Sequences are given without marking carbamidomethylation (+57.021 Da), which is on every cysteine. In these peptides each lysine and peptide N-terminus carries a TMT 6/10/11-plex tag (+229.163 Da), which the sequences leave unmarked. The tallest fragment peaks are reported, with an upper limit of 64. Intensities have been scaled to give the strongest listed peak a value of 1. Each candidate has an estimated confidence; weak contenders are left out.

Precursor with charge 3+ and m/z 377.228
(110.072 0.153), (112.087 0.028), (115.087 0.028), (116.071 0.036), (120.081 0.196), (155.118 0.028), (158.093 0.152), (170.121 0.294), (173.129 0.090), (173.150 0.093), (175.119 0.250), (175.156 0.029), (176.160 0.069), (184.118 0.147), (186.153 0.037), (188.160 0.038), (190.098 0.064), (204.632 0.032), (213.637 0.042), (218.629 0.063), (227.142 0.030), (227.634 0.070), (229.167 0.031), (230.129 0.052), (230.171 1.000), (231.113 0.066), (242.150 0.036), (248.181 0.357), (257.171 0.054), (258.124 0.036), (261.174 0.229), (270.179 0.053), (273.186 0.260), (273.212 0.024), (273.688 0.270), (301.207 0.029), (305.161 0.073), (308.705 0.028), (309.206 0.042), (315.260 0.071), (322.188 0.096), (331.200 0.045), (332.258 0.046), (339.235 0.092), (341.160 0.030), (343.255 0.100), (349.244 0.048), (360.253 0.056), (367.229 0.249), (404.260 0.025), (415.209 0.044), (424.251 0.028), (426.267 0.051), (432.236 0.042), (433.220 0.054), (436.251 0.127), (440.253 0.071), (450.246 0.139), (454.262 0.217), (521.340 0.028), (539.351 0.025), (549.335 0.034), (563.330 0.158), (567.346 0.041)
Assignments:
ion	m/z
y1	175.12
y2	322.19
y3	450.25
y4	563.33
b1	367.23
b1^2+	184.12
b2	454.26
b2^2+	227.63
b3	567.35
y1-NH3	158.09
y2-NH3	305.16
y3-H2O	432.24
y3-NH3	433.22
b2-H2O	436.25
b2-H2O^2+	218.63
b3-H2O	549.34
a1	339.24
a2	426.27
a3	539.35
imm H	110.07
imm R-NH3	112.09
imm F	120.08
cleaved tag	230.17
Match: HSLLQFR
Est. probability: 0.99
Alternative assignments: none found
Mods: only the fixed ones
Calculated mass: 1128.6607 Da
Share of listed intensity explained: 53%
Bond coverage: 6 of 6
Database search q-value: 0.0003
Order not fixed by the main ion series: none

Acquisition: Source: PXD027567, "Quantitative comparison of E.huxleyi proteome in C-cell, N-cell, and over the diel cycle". The origin of the sample is Emiliania huxleyi. Digestion: trypsin. Note that the data were acquired on Q Exactive HF with HCD fragmentation.